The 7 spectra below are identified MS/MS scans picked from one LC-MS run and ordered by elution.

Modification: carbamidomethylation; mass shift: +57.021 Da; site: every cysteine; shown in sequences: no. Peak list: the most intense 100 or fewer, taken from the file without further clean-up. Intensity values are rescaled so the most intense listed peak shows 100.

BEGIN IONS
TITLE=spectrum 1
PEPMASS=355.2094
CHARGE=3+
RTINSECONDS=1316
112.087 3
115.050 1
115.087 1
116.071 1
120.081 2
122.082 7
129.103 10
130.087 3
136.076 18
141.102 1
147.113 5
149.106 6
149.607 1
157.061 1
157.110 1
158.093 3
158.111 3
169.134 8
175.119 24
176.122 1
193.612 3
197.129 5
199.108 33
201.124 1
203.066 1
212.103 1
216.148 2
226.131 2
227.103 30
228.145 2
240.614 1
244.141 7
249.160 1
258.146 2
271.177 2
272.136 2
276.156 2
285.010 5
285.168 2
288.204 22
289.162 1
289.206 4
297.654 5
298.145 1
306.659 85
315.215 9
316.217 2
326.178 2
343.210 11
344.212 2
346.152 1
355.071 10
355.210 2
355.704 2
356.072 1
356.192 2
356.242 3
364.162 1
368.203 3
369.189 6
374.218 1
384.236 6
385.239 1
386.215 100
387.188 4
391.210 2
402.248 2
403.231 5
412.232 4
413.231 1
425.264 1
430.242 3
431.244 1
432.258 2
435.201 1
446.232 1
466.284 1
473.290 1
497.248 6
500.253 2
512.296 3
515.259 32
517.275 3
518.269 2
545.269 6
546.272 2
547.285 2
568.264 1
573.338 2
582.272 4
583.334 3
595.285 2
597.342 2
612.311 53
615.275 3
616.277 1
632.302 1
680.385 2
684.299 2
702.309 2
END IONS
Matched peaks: y1 +R = 175.119, y2 +L = 288.204, y3 +H = 425.264, y4 +S = 512.296, y5 +A = 583.334, y6 +P = 680.385, b3 +RGA = 285.168, b4 +V = 384.236, y1-H2O = 157.110, y1-NH3 = 158.093, y2-NH3 = 271.177, a4 = 356.242, prec³⁺ = 355.210, immonium R-NH3 = 112.087, y1 13C = 176.122, y2 13C = 289.206, b4 13C = 385.239
Peptide call: RGAVPASHLR (prob. 90%)
Molecular formula: C45H78N18O12
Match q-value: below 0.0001
Probable second peptide in the scan: RSVSDNDIR (3+), giving b2 = 244.141, b3 = 343.210, y3 = 403.231, b4 = 430.242, y4 = 517.275, b5 = 545.269, y5 = 632.302

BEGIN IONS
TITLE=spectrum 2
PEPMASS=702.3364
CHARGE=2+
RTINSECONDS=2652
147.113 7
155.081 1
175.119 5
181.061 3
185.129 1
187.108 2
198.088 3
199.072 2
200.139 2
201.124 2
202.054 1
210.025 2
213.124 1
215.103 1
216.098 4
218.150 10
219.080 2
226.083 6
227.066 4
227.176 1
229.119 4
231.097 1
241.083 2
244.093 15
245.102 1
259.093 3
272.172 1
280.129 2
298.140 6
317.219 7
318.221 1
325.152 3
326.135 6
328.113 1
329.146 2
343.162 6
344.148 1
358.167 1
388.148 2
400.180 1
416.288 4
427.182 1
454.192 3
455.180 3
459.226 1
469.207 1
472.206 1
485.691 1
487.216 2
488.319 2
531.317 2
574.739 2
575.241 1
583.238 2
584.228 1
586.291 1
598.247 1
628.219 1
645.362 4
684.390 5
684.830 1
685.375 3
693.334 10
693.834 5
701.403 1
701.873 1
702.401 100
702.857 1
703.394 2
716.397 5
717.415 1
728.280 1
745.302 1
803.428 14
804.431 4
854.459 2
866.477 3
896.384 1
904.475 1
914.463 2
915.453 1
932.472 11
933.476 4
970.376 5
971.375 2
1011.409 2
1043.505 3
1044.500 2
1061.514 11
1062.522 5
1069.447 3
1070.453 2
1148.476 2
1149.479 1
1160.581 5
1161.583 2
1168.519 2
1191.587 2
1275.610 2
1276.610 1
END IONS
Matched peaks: y1 +K = 147.113, y2 +A = 218.150, y3 +V = 317.219, y4 +V = 416.288, y5 +D = 531.317, y6 +N = 645.362, y7 +A = 716.397, y8 +S = 803.428, y9 +E = 932.472, y10 +E = 1061.514, y11 +V = 1160.581, y12 +D = 1275.610, b2 +QD = 244.093, b3 +V = 343.162, b4 +E = 472.206, y2-H2O = 200.139, y2-NH3 = 201.124, y9-H2O = 914.463, y9-NH3 = 915.453, y10-H2O = 1043.505, b2-H2O = 226.083, b2-NH3 = 227.066, b3-H2O = 325.152, b3-NH3 = 326.135, b4-H2O = 454.192, b4-NH3 = 455.180, b5-H2O = 583.238, b9-H2O = 970.376, b10-H2O = 1069.447, b11-H2O = 1168.519, a2 = 216.098, prec-H2O²⁺ = 693.334, internal DV-CO = 187.108, internal DV = 215.103, internal VE = 229.119, internal EE-CO = 231.097, internal EE-H2O = 241.083, internal EE = 259.093, internal NDV = 329.146, internal DVE = 344.148, internal SAND = 388.148, y3 13C = 318.221, prec-H2O²⁺ 13C = 693.834, y8 13C = 804.431, y9 13C = 933.476, b9-H2O 13C = 971.375, y10-H2O 13C = 1044.500, y10 13C = 1062.522, b10-H2O 13C = 1070.453, y11 13C = 1161.583, y12 13C = 1276.610
Peptide call: QDVEESANDVVAK (prob. 99%)
Molecular formula: C57H94N16O25
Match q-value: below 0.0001
Source protein: Zinc finger protein on ecdysone puffs (A0A8R2APL5)
Position in protein: 553-565

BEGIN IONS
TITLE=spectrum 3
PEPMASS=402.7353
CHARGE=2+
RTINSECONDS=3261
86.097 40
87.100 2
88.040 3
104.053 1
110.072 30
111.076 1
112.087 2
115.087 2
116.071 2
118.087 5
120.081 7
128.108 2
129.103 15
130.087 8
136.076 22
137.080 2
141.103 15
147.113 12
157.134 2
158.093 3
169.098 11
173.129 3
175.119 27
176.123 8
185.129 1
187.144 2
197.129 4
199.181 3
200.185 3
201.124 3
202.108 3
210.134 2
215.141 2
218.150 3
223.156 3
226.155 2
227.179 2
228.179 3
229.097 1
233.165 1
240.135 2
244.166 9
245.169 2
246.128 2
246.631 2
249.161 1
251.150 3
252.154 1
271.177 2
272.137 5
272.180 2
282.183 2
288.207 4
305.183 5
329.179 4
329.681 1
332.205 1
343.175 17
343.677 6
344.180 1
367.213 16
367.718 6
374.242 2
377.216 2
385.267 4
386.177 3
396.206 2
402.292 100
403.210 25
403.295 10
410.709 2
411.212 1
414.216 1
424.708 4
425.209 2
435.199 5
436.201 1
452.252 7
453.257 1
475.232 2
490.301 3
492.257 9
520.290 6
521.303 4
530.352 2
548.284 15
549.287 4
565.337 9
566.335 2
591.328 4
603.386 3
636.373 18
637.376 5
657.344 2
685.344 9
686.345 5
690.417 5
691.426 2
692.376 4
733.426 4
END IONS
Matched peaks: y1 +K = 147.113, y2 +A = 218.150, y3 +S = 305.183, y4 +F = 452.252, y5 +L = 565.337, y6 +A = 636.373, y7 +P = 733.426, y7²⁺ = 367.213, b2 +AP = 169.098, b3 +A = 240.135, y1-H2O = 129.103, y1-NH3 = 130.087, y2-NH3 = 201.124, a2 = 141.103, internal PAL = 282.183, immonium L/I = 86.097, immonium F = 120.081, immonium L/I 13C = 87.100, y7²⁺ 13C = 367.718, y4 13C = 453.257, y5 13C = 566.335, y6 13C = 637.376
Peptide call: APALFSAK (prob. 99%)
Molecular formula: C38H61N9O10
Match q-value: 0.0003
Source protein: G-protein coupled receptors family 2 profile 2 domain-containing protein (A0A8R1WIP3)
Position in protein: 214-221

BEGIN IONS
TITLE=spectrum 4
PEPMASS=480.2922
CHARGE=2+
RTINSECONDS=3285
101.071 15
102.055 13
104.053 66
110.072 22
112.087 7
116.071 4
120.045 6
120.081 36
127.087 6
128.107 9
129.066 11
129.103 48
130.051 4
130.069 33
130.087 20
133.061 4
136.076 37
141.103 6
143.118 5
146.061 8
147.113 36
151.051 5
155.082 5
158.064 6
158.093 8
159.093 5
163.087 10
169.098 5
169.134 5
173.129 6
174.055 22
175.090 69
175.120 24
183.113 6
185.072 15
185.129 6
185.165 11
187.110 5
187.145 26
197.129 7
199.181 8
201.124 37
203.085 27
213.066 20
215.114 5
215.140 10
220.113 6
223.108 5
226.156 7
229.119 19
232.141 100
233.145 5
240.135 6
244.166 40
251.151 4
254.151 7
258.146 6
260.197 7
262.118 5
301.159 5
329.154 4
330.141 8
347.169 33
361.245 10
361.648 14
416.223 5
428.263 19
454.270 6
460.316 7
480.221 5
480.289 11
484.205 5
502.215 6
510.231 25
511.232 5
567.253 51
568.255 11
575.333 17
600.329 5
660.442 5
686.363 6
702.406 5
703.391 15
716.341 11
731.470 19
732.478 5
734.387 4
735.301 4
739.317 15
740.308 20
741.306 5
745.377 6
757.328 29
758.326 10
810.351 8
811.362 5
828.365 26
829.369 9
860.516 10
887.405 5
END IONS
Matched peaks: y1 +K = 147.113, y2 +I = 260.197, y3 +T = 361.245, y4 +V = 460.316, y7 +ATV = 731.470, y8 +E = 860.516, b2 +VE = 229.119, y1-H2O = 129.103, y1-NH3 = 130.087, a2 = 201.124, immonium E = 102.055, y7 13C = 732.478
Peptide call: VEATVVTIK (prob. 90%)
Molecular formula: C43H78N10O14
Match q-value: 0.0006
Source protein: Letm1 RBD domain-containing protein (A0A8R2AQE0)
Position in protein: 86-94

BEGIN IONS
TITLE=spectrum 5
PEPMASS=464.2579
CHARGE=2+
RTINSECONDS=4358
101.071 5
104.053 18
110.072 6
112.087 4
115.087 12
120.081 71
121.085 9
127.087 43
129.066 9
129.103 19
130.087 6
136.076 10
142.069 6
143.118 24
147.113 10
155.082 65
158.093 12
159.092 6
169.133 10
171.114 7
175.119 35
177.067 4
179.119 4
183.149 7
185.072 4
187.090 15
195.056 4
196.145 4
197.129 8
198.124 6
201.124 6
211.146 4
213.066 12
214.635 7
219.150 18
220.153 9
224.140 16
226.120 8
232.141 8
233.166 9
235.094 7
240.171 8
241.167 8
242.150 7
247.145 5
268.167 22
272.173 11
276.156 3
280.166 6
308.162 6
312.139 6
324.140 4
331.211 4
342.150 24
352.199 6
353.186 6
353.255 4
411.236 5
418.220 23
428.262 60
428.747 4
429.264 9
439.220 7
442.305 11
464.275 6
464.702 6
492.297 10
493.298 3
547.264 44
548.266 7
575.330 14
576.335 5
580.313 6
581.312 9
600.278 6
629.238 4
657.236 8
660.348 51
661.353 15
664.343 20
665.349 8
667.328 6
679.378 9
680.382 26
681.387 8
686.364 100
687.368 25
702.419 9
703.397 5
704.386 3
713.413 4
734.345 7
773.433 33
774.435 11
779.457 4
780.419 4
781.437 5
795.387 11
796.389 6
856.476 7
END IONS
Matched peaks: y1 +R = 175.119, y3 +GW = 418.220, y4 +E = 547.264, y5 +I = 660.348, y6 +L = 773.433, b2 +GP = 155.082, b3 +L = 268.167, y1-NH3 = 158.093, a2 = 127.087, a3 = 240.171, immonium R-NH3 = 112.087, immonium W = 159.092, y4 13C = 548.266, y5 13C = 661.353, y6 13C = 774.435
Peptide call: GPLIEGWR (prob. 98%)
Molecular formula: C43H66N12O11
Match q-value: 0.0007
Source protein: Cytoplasmic phosphatidylinositol transfer protein 1 (A0A8R2AKY4)
Position in protein: 169-176

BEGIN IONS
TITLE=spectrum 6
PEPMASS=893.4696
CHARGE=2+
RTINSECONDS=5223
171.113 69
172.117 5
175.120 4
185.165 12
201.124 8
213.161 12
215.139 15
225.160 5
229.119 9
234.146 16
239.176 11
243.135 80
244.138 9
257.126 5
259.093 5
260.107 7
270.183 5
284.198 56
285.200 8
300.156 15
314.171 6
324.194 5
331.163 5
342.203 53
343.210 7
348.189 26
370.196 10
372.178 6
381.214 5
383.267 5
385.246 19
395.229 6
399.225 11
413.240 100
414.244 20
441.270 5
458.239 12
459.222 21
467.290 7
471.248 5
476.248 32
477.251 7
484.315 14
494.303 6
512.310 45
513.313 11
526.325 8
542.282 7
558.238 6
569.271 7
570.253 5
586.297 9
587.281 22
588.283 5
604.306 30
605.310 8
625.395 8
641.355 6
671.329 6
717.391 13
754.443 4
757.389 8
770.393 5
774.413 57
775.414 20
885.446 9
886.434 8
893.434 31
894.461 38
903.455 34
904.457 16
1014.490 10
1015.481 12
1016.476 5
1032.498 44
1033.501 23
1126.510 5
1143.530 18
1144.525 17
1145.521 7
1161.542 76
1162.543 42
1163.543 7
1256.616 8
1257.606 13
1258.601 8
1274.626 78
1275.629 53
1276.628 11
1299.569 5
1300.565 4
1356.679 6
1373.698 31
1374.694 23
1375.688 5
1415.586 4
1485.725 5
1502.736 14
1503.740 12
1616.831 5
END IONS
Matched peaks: y2 +SK = 234.146, y3 +N = 348.189, y4 +Q = 476.248, y5 +Q = 604.306, y6 +L = 717.391, y7 +G = 774.413, y8 +E = 903.455, y9 +E = 1032.498, y10 +E = 1161.542, y11 +I = 1274.626, y12 +V = 1373.698, y13 +E = 1502.736, b2 +AV = 171.113, b3 +L = 284.198, b4 +E = 413.240, b5 +V = 512.310, b6 +I = 625.395, b7 +E = 754.443, y3-NH3 = 331.163, y4-H2O = 458.239, y4-NH3 = 459.222, y5-H2O = 586.297, y5-NH3 = 587.281, y7-NH3 = 757.389, y8-H2O = 885.446, y8-NH3 = 886.434, y9-H2O = 1014.490, y9-NH3 = 1015.481, y10-H2O = 1143.530, y11-H2O = 1256.616, y11-NH3 = 1257.606, y12-NH3 = 1356.679, b4-H2O = 395.229, b5-H2O = 494.303, a4 = 385.246, a5 = 484.315, internal VL-CO = 185.165, internal EV-CO = 201.124, internal VL = 213.161, internal LE-CO = 215.139, internal EV = 229.119, internal LE = 243.135, internal QQ = 257.126, internal EE = 259.093, internal EGL = 300.156, internal VLE-H2O = 324.194, internal VLE = 342.203, internal IEE = 372.178, internal VLEV = 441.270, internal EVIE = 471.248, b2 13C = 172.117, internal LE 13C = 244.138, b3 13C = 285.200, internal VLE 13C = 343.210, b4 13C = 414.244, y4 13C = 477.251, b5 13C = 513.313, y5-NH3 13C = 588.283, y5 13C = 605.310, y7 13C = 775.414, y8 13C = 904.457, y9-NH3 13C = 1016.476, y9 13C = 1033.501, y10-H2O 13C = 1144.525, y10-H2O 13C2 = 1145.521, y10 13C = 1162.543, y10 13C2 = 1163.543, y11-NH3 13C = 1258.601, y11 13C = 1275.629, y11 13C2 = 1276.628, y12 13C = 1374.694, y12 13C2 = 1375.688, y13 13C = 1503.740
Peptide call: AVLEVIEEEGLQQNSK (prob. 99%)
Molecular formula: C76H128N20O29
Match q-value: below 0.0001
Source protein: Alanine--glyoxylate aminotransferase 2, mitochondrial (A0A8R1WNA8)
Position in protein: 363-378

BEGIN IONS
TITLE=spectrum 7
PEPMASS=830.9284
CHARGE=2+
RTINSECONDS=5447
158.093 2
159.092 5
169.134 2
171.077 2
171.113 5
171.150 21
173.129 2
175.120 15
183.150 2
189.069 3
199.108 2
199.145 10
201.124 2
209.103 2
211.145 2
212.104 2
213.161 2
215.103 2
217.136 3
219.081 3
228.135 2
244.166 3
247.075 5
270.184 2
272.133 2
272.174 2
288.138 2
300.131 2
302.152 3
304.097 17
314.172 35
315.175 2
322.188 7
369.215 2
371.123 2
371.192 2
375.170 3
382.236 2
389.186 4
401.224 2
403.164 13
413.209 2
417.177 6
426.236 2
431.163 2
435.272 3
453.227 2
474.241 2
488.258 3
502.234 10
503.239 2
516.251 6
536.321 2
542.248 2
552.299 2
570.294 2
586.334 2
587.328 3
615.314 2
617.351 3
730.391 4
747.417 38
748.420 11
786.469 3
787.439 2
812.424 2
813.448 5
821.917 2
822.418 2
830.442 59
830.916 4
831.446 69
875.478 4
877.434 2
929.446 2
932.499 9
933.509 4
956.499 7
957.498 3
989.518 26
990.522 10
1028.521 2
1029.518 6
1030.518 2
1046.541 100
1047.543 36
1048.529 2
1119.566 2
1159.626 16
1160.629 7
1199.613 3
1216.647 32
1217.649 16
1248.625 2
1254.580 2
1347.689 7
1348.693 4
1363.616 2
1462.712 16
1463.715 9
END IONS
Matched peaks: y1 +R = 175.120, y2 +F = 322.188, y3 +L = 435.272, y4 +T = 536.321, y6 +PN = 747.417, y7 +Q = 875.478, y8 +G = 932.499, y9 +G = 989.518, y10 +G = 1046.541, y11 +I = 1159.626, y12 +G = 1216.647, y13 +M = 1347.689, y14 +D = 1462.712, b2 +VV = 199.145, b3 +D = 314.172, b5 +MG = 502.234, b6 +I = 615.314, y1-NH3 = 158.093, y6-NH3 = 730.391, y10-H2O = 1028.521, y10-NH3 = 1029.518, y12-NH3 = 1199.613, a2 = 171.150, a5 = 474.241, a6 = 587.328, prec-H2O²⁺ = 821.917, internal GI = 171.113, internal MG = 189.069, internal PN = 212.104, internal VD = 215.103, internal DM-CO = 219.081, internal GIG = 228.135, internal DM = 247.075, internal GGGQ = 300.131, internal MGI = 302.152, internal DMG = 304.097, internal VDMG = 403.164, internal PNTL = 426.236, b3 13C = 315.175, b5 13C = 503.239, y6 13C = 748.420, prec-H2O²⁺ 13C = 822.418, y8 13C = 933.509, y9 13C = 990.522, y10-NH3 13C = 1030.518, y10 13C = 1047.543, y11 13C = 1160.629, y12 13C = 1217.649, y13 13C = 1348.693, y14 13C = 1463.715
Peptide call: VVDMGIGGGQPNTLFR (prob. 99%)
Molecular formula: C72H117N21O22S
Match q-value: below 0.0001
Source protein: Splicing factor 3B subunit 3 (A0A8R2ARV7)
Position in protein: 863-878

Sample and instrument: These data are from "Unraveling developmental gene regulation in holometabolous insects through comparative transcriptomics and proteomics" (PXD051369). The sample was prepared from Bombyx mori. Experimental condition: material: whole animal; time: pupa, day 3 post-pupation; stage: pupa. Digestion of the proteins employed trypsin. MS instrument: Orbitrap Exploris 480 | fragmentation: HCD.